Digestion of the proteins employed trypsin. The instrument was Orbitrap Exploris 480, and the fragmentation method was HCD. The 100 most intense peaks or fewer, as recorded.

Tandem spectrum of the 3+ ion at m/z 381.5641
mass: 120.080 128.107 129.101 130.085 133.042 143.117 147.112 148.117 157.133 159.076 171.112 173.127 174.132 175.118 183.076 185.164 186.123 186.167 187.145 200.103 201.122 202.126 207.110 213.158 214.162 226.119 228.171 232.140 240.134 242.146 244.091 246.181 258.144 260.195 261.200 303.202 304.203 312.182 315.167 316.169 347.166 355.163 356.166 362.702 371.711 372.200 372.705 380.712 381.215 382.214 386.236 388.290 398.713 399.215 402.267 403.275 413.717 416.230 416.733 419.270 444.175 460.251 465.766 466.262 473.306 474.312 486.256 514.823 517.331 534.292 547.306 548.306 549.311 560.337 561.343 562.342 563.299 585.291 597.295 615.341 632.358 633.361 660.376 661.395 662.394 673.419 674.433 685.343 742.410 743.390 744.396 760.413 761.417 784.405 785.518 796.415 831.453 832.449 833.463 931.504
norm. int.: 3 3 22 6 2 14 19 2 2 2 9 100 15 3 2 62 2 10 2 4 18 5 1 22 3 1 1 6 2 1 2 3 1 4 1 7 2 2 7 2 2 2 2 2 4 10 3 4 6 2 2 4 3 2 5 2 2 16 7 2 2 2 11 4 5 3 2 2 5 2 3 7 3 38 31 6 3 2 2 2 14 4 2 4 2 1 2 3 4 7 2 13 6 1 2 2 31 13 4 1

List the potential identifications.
{"VLVAQDEKLK": "99%"}

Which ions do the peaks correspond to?
129.101 y1-18, 130.085 y1-17, 143.117 internal VA-28, 147.112 y1, 148.117 y1 13C, 171.112 internal VA, 185.164 a2, 186.167 a2 13C, 200.103 internal AQ, 213.158 b2, 214.162 b2 13C, 240.134 internal EK-18, 244.091 internal QD, 258.144 internal EK, 260.195 y2, 261.200 y2 13C, 372.200 y6-17(2+), 372.705 y6-17(2+) 13C, 388.290 y3, 416.230 y7(2+), 416.733 y7(2+) 13C, 465.766 y8(2+), 486.256 internal DEKL, 517.331 y4, 632.358 y5, 633.361 y5 13C, 742.410 y6-18, 743.390 y6-17, 744.396 y6-17 13C, 760.413 y6, 761.417 y6 13C, 831.453 y7, 832.449 y7 13C

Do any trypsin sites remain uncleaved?
Cleavage did not occur after K8; the total is 1.

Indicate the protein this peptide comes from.
Probable electron transfer flavoprotein subunit alpha, mitochondrial (F27D4.1, Q93615), residues 77 to 86.

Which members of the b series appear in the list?
b2.